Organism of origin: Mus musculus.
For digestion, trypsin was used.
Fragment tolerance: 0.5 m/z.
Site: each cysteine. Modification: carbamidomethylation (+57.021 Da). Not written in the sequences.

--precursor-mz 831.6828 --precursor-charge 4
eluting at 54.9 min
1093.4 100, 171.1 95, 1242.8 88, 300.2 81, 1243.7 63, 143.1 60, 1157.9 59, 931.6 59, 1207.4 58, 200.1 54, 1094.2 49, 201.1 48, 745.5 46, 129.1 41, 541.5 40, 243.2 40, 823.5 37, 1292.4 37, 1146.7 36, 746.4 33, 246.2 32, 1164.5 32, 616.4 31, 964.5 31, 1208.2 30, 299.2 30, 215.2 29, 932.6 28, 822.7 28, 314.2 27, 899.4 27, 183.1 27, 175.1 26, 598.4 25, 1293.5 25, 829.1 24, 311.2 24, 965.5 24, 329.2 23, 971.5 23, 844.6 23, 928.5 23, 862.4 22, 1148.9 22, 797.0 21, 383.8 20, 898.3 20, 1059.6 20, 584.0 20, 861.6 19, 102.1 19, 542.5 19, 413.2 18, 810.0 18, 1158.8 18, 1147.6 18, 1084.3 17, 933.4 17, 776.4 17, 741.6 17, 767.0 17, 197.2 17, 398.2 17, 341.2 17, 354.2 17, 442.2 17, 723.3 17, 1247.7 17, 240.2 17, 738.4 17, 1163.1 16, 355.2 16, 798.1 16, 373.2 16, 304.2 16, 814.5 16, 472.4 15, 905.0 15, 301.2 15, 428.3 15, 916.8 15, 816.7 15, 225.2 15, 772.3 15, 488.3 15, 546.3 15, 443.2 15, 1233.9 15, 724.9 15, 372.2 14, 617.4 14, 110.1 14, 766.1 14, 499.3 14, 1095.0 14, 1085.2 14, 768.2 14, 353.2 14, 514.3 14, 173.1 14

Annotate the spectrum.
[(175.1, "y1 +R"), (246.2, "y2 +A"), (488.3, "y4 +LE"), (616.4, "y5 +Q"), (745.5, "y6 +E"), (373.2, "y6^2+"), (931.6, "y8 +SV"), (1059.6, "y9 +Q"), (1146.7, "y10 +S"), (1247.7, "y11 +T"), (1093.4, "y20^2+"), (1157.9, "y21^2+ +E"), (1207.4, "y22^2+ +V"), (1242.8, "y23^2+ +A"), (1292.4, "y24^2+ +V"), (171.1, "b2 +VA"), (300.2, "b3 +E"), (413.2, "b4 +L"), (741.6, "b7 +EAQ"), (598.4, "y5-H2O"), (823.5, "b8-NH3"), (143.1, "a2"), (514.3, "a5"), (617.4, "y5 13C"), (932.6, "y8 13C"), (1147.6, "y10 13C")]

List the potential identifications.
VAELEAQVAVEPVRAGEKEATSQSVEQLEAR (very high)

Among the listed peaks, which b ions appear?
b2, b3, b4 and b7.

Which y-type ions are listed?
y1, y2, y4, y5, y6, y8, y9, y10, y11, y20, y21, y22, y23 and y24.

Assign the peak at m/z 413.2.
The ion b4 accounts for m/z 413.2: the first 4 residues (VAEL), charge 1+.